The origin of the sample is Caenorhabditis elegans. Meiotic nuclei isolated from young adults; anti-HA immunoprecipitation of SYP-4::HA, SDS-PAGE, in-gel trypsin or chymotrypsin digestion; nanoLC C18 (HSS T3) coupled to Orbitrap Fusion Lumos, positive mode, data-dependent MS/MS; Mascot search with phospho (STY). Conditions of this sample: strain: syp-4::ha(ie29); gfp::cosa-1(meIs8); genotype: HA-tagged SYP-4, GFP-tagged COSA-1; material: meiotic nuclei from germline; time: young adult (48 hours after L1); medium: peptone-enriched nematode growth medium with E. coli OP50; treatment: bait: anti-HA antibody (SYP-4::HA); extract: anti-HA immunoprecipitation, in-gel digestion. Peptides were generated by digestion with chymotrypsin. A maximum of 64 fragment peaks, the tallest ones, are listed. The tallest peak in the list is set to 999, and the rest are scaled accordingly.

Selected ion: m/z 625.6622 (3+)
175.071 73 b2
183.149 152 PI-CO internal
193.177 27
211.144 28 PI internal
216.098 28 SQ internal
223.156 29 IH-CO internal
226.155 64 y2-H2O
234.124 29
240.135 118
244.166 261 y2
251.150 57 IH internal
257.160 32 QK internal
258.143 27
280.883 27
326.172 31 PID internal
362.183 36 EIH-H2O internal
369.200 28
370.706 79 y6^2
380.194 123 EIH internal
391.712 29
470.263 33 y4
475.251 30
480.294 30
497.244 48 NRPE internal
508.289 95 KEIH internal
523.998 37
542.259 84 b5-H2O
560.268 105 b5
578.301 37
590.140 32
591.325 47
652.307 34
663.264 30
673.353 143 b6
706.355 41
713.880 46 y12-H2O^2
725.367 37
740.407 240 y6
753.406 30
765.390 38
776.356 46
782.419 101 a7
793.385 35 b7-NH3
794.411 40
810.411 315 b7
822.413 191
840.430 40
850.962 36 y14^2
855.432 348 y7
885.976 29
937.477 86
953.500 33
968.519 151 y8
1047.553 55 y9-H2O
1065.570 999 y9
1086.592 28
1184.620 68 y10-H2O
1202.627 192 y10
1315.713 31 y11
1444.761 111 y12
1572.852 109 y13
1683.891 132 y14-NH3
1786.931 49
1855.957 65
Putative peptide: SSQKEIHPIDNRPEPK [99%]
Modified residues: none
Calculated mass: 1873.9646 Da
Share of listed intensity explained: 77%
Backbone bonds with an ion: 11 of 15
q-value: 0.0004
From protein: Ribosome biogenesis protein BOP1 homolog (Y48B6A.1, Q9U2A9)
Position in protein: 154-169
Species: Caenorhabditis elegans
Observed mass: 1873.965 Da
Stretches of unproven order: N11-R12, P13-E14, P15-K16